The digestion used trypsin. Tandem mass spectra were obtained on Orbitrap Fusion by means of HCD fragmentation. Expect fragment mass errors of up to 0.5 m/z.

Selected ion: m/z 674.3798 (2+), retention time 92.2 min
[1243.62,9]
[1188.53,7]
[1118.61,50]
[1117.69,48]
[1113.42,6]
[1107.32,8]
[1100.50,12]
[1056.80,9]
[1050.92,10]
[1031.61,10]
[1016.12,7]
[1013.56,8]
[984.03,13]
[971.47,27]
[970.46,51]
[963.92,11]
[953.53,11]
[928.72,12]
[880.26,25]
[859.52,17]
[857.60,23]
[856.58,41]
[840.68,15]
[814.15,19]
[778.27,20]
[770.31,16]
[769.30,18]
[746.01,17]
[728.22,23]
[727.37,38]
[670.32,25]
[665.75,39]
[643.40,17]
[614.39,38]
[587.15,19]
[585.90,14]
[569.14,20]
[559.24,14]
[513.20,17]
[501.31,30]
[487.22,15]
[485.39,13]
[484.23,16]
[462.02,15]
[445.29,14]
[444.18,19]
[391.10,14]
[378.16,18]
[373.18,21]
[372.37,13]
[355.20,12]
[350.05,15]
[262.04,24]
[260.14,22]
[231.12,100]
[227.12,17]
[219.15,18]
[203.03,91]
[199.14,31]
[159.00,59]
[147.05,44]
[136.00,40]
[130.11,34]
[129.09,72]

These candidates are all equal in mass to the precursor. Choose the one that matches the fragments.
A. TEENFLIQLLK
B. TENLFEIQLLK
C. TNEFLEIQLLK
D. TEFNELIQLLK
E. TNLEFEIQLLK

TEFNELIQLLK, listed as D.

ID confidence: 0.99
Peak labels: y1 at 147.05, y2 at 260.14, y3 at 373.18, y4 at 501.31, y5 at 614.39, y6 at 727.37, y7 at 856.58, y8 at 970.46, y9 at 1117.69, y9^2+ at 559.24, b2 at 231.12, b3 at 378.16, y1-H2O at 129.09, y3-H2O at 355.20, y4-NH3 at 484.23, y8-NH3 at 953.53, y9-NH3 at 1100.50, a2 at 203.03, a3 at 350.05, p-H2O^2+ at 665.75, y6 isotope at 728.22, y7 isotope at 857.60, y8 isotope at 971.47